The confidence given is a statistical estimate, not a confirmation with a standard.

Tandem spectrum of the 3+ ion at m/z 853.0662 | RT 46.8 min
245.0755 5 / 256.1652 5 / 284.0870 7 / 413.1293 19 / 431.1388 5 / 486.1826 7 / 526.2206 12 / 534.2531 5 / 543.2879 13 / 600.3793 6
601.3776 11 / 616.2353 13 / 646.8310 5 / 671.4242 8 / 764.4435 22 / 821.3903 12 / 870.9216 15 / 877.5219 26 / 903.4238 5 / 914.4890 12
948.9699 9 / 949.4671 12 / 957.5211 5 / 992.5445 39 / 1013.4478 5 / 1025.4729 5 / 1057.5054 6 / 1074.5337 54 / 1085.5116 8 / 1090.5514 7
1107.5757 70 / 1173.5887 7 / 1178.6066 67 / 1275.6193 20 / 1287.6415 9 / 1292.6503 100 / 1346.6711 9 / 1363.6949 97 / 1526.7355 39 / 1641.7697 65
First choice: EGDEMVGVVDYANADDLYNALKR (prob. 0.99)
Modified residues: none
Molecular formula: C109H169N29O40S
Monoisotopic mass: 2556.1802 Da
Precursor error: -1.4 ppm
Bonds covered: 13 of 22
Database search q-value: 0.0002
Source protein: RRM domain-containing protein (PPAR00522_LOCUS14944, A0A7S0YK93)
Location: 145-167
Identified fragments: {"245.0755": "internal DE", "256.1652": "internal VGV", "284.0870": "b3-18", "413.1293": "b4-18", "431.1388": "b4", "601.3776": "y5", "646.8310": "y11^2+", "764.4435": "y6", "821.3903": "y14^2+", "870.9216": "y15^2+", "877.5219": "y7", "948.9699": "y17^2+", "949.4671": "y17^2+ isotope", "992.5445": "y8", "1090.5514": "y9-17", "1107.5757": "y9", "1178.6066": "y10", "1275.6193": "y11-17", "1292.6503": "y11", "1346.6711": "y12-17", "1363.6949": "y12", "1526.7355": "y13", "1641.7697": "y14"}

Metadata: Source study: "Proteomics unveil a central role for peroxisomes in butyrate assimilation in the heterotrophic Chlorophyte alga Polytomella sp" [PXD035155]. Taxonomy: Polytomella sp. SAG 198.80. Proteins were proteolysed with trypsin. The instrument used was Q Exactive HF.